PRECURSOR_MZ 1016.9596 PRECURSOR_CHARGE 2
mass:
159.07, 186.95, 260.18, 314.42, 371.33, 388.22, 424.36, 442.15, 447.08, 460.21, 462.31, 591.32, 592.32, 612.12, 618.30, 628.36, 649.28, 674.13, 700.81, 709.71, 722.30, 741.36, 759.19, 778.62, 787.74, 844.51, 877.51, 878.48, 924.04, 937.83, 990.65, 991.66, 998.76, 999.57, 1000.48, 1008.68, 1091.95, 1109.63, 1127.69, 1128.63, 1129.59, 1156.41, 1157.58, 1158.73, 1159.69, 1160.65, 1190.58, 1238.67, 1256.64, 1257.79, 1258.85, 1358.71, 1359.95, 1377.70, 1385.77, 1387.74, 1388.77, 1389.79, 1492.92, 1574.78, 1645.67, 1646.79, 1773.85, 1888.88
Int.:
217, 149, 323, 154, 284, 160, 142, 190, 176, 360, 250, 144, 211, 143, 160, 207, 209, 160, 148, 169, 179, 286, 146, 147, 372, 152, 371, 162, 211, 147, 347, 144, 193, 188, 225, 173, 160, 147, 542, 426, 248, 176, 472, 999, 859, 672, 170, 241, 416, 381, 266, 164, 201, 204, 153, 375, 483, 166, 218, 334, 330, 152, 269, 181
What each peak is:
y2	260.18
y3-NH3 or b4-H2O	371.33
y3	388.22
b5-H2O	442.15
b5	460.21
a6	618.30
b6-H2O	628.36
y12-H2O^2+	778.62
y12^2+	787.74
y7	877.51
y7 13C	878.48
y15^2+	924.04
y8	990.65
y8 13C	991.66
y9-H2O	1109.63
y9	1127.69
y9 13C	1128.63
y10-H2O	1238.67
y10	1256.64
y10 13C	1257.79
b12	1385.77
y11	1387.74
b14	1645.67
b14 13C	1646.79
b15	1773.85
Match: SVDSAWMEHIDNMEQLK (0.99)
Modifications: none
Molecular formula: C86H133N23O30S2
Theoretical neutral mass: 2031.9030 Da
Observed mass: 2031.905 Da
Order not fixed by the main ion series: S1-V2, D3-A5, D11-N12, M13-E14, L16-K17

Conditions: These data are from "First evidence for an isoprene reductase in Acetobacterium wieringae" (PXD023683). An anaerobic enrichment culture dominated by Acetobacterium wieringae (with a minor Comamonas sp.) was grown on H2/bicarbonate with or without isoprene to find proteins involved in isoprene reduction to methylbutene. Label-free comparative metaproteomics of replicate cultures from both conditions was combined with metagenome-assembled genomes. Sample conditions: organism: enrichment culture (Acetobacterium wieringae and Comamonas sp.); material: cells; medium: H2/bicarbonate minimal medium; treatment: no isoprene; time: 10 days. Proteolysis: trypsin. Note that the data were acquired on Orbitrap Fusion Lumos with HCD fragmentation. Expect fragment mass errors of up to 0.5 m/z.